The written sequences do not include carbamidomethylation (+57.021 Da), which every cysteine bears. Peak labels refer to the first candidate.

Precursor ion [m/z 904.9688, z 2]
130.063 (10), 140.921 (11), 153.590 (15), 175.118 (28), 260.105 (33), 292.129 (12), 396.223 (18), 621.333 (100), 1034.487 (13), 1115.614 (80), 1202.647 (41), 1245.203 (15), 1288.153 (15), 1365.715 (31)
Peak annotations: 175.118: y_1, 260.105: int. MQ, 292.129: int. QY, 396.223: int. PLNA, 621.333: y_5, 1115.614: y_10, 1202.647: y_11, 1365.715: y_12
ID: IAMQYSPLNAVPYVSR [probable]
Share of listed intensity explained: 81%
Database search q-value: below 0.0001
Source protein: Peptidase M24 (NITMOv2_0188, A0A0K2G6Q5)
Residues: 109-124
Organism: Nitrospira moscoviensis

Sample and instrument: The sample analysed here came from Nitrospira moscoviensis. Deep discovery proteomics of the nitrite-oxidizing bacterium Nitrospira moscoviensis grown on nitrite in a membrane bioreactor, to confirm expression of a genome-scale metabolic model. A soluble/whole-cell protein digest was split into 8 high pH reversed-phase fractions, and a membrane protein fraction was digested with five protease schemes; each was injected in duplicate. The proteins were cleaved with trypsin. Mass spectrometer: Q Exactive.